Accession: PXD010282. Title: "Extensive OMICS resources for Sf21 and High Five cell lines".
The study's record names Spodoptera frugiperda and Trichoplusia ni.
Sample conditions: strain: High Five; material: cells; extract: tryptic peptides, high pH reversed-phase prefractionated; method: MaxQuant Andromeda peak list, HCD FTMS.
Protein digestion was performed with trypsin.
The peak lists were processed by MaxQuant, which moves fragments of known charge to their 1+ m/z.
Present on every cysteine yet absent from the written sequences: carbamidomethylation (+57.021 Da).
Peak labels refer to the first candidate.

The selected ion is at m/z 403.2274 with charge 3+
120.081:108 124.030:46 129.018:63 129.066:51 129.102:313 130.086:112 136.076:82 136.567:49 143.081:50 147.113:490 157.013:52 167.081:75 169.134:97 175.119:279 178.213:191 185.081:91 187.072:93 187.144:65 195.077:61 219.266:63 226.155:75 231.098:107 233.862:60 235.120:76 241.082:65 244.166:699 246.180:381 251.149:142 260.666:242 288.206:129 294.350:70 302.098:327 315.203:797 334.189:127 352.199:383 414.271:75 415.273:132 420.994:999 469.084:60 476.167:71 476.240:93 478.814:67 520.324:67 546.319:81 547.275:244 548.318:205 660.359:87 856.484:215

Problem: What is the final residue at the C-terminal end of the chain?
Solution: K = lysine.

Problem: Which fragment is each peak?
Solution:
147.113  y1
246.180  y2
476.240  y4
547.275  y5
660.359  y6
856.484  y8
352.199  b3
548.318  b5
129.102  y1-H2O
130.086  y1-NH3
334.189  b3-H2O
187.144  a2
520.324  a5
302.098  int. AN[Deamidated]D

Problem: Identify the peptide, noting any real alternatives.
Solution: TLHPVLAN[Deamidated]DVK
Reliability: near certain